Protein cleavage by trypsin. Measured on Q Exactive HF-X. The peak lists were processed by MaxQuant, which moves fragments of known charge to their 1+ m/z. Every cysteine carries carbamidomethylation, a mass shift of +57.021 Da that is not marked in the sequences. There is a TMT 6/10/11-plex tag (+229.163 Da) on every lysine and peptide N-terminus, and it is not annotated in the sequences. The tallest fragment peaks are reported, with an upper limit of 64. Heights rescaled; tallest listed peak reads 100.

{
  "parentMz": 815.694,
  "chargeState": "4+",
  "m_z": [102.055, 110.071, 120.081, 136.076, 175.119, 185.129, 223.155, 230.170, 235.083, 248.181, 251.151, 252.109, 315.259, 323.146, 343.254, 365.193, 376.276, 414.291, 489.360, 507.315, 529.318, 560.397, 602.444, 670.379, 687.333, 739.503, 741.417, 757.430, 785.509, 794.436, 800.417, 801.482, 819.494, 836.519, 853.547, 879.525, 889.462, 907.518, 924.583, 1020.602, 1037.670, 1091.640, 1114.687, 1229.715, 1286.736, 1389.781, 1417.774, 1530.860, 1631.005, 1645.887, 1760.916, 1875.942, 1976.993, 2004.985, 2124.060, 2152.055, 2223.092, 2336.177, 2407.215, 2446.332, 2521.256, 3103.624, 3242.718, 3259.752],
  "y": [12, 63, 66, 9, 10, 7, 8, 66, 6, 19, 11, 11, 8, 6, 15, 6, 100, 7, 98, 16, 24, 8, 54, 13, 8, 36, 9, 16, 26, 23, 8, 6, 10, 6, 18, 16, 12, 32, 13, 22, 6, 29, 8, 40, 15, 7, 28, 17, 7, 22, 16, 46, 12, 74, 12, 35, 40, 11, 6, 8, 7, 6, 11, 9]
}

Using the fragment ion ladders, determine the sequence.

Precursor record: m/z 815.694 | charge 4+ | neutral mass 3258.747 Da.

y series, C-terminal end first, starting from the mass of water plus a proton (19.018):
y1 376.276: +357.258 = K(+229.16)
y2 489.360: +113.084 = L/I
y3 602.444: +113.084 = L/I
y4 739.503: +137.059 = H
y5 853.547: +114.044 = N
y6 924.583: +71.036 = A
y7 1037.670: +113.087 = L/I
From the last y ion up to MH+: 2222.08 = residues not identified by this step

In the b series, reading runs from the N-terminus and begins at a proton (1.007):
b1 343.254: +342.247 = L/I with the terminal +229.16
b2 414.291: +71.037 = A
b3 529.318: +115.027 = D
b5 757.430: +228.112 = a gap that may be D + L/I, or E + V, or M + P (this step gives no order)
b6 1114.687: +357.257 = K(+229.16)
b7 1229.715: +115.028 = D
b8 1286.736: +57.021 = G
b9 1417.774: +131.038 = M
b10 1530.860: +113.086 = L/I
b11 1645.887: +115.027 = D
b12 1760.916: +115.029 = D
b13 1875.942: +115.026 = D
b14 2004.985: +129.043 = E
b15 2152.055: +147.070 = F
b16 2223.092: +71.037 = A
b17 2336.177: +113.085 = L/I
b18 2407.215: +71.038 = A
b19 2521.256: +114.041 = N

Sequence with mass gaps: LAD<228.112>KDGMLDDDEFALANHLLK. L stands for leucine or isoleucine, which have the same mass.

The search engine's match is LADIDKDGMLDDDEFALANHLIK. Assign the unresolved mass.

228.112 = ID (calculated 228.111)
Peptide mass: 3258.741 Da (calculated).

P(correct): 99%
Fragment assignments: Imm-E at 102.06, Imm-H at 110.07, Imm-F at 120.08, AL internal at 185.13, HL-CO internal at 223.16, intact tag at 230.17, HL internal at 251.15, NH internal at 252.11, a1 at 315.26, ANH internal at 323.15, b1 at 343.25, NHL internal at 365.19, y1 at 376.28, b2 at 414.29, y2 at 489.36, b3 at 529.32, y3 at 602.44, y4 at 739.50, y11-H2O++ at 741.42, b5 at 757.43, y5-NH3 at 836.52, y5 at 853.55, y6 at 924.58, y7 at 1037.67, b6 at 1114.69, b7 at 1229.72, b8 at 1286.74, a9 at 1389.78, b9 at 1417.77, b10 at 1530.86, b11 at 1645.89, b12 at 1760.92, b13 at 1875.94, a14 at 1976.99, b14 at 2004.99, a15 at 2124.06, b15 at 2152.06, b16 at 2223.09, b17 at 2336.18, b18 at 2407.22, b19 at 2521.26, p at 3259.75